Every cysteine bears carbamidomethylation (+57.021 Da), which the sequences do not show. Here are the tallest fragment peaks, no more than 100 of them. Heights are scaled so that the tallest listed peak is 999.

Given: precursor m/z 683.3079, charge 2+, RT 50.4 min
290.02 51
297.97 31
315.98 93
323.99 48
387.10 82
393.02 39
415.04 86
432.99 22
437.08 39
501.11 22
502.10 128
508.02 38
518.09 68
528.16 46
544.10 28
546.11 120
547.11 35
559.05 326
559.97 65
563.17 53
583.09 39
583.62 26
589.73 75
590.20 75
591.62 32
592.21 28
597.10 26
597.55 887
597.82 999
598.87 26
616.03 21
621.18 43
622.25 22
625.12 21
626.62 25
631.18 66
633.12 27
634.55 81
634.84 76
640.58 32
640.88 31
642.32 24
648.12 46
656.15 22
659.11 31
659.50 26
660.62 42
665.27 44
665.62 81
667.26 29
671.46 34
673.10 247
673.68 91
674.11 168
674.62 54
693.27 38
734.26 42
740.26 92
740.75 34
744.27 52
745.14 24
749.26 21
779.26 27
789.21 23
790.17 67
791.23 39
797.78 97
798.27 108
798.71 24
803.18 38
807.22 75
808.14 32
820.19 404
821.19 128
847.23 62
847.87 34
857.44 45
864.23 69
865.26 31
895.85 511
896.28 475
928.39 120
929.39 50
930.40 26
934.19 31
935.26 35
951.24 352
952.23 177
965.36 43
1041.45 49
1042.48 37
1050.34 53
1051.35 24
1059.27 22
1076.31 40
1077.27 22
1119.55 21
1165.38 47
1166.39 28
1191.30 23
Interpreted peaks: 290.02 (y2 +DR), 502.10 (y4 +PD), 559.05 (y5 +G), 673.10 (y6 +N), 820.19 (y7 +F), 951.24 (y8 +M), 1050.34 (y9 +V), 1165.38 (y10 +D), 315.98 (b3 +LSD), 415.04 (b4 +V), 546.11 (b5 +M), 693.27 (b6 +F), 807.22 (b7 +N), 864.23 (b8 +G), 1076.31 (b10 +PD), 1191.30 (b11 +D), 656.15 (y6-NH3), 803.18 (y7-NH3), 934.19 (y8-NH3), 297.97 (b3-H2O), 528.16 (b5-H2O), 789.21 (b7-H2O), 790.17 (b7-NH3), 847.23 (b8-NH3), 1059.27 (b10-NH3), 387.10 (a4), 518.09 (a5), 547.11 (b5 iso1), 559.97 (y5 iso1), 791.23 (b7-NH3 iso1), 808.14 (b7 iso1), 821.19 (y7 iso1), 865.26 (b8 iso1), 952.23 (y8 iso1), 1051.35 (y9 iso1), 1077.27 (b10 iso1), 1166.39 (y10 iso1)
Ranking:
  LSDVMFNGPDDR, probability 99%
Monoisotopic mass: 1364.6031 Da
Intensity explained: 37%
Bonds covered: 9 of 11
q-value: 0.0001
Protein match: Malonyl CoA-acyl carrier protein transacylase (fabD, A0A7Y2R272)
Protein positions: 43-54
Observed mass: 1364.601 Da
Residues the ladder does not order: L1-S2, P9-D10

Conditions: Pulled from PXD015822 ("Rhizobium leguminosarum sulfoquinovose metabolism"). Source organism: Rhizobium cf. leguminosarum. Digested with trypsin. Instrument: LTQ Orbitrap Elite; fragmentation: CID. Expect fragment mass errors of up to 0.5 m/z.